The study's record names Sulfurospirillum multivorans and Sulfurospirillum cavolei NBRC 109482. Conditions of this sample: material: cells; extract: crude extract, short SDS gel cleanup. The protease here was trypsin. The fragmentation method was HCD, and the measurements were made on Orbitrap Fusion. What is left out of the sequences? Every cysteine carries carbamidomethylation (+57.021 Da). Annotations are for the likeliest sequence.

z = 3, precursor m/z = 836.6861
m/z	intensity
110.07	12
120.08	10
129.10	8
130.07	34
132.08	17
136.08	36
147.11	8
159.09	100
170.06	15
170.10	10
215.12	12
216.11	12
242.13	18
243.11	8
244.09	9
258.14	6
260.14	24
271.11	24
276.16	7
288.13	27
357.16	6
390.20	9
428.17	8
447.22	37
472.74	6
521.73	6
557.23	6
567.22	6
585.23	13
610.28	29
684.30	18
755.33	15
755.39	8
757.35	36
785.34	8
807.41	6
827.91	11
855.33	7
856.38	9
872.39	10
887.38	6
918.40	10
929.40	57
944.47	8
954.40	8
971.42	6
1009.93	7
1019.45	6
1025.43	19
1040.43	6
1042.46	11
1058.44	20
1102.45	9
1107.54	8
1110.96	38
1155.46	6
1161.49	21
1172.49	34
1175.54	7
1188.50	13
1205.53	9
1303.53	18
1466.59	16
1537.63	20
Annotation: 147.11 [y1+], 276.16 [y2+], 390.20 [y3+], 447.22 [y4+], 610.28 [y5+], 757.35 [y6+], 872.39 [y7+], 929.40 [y8+], 1058.44 [y9+], 1172.49 [y10+], 1303.53 [y11+], 1466.59 [y12+], 1537.63 [y13+], 887.38 [y15++], 1009.93 [y18++], 1110.96 [y20++], 1161.49 [y21++], 288.13 [b2+], 971.42 [b9+], 1042.46 [b10+], 521.73 [b10++], 1205.53 [b11+], 129.10 [y1-H2O+], 258.14 [y2-H2O+], 1040.43 [y9-H2O+], 1155.46 [y10-NH3+], 1102.45 [y20-NH3++], 357.16 [b3-H2O+], 260.14 [a2+], 244.09 [internal NE], 110.07 [immonium H], 120.08 [immonium F], 136.08 [immonium Y], 159.09 [immonium W]
Proposed sequence: WTSDSASHVAYMNEGDFYGNEK
How sure: confident
Calculated monoisotopic mass: 2507.0336 Da | Mass error: +1.2 ppm | Explained intensity: 65% | Backbone bonds with an ion: 17 of 21 | Organism: Sulfurospirillum multivorans | Observed mass: 2507.036 Da | Order not fixed by the main ion series: S3-D4, S5-S7, H8-V9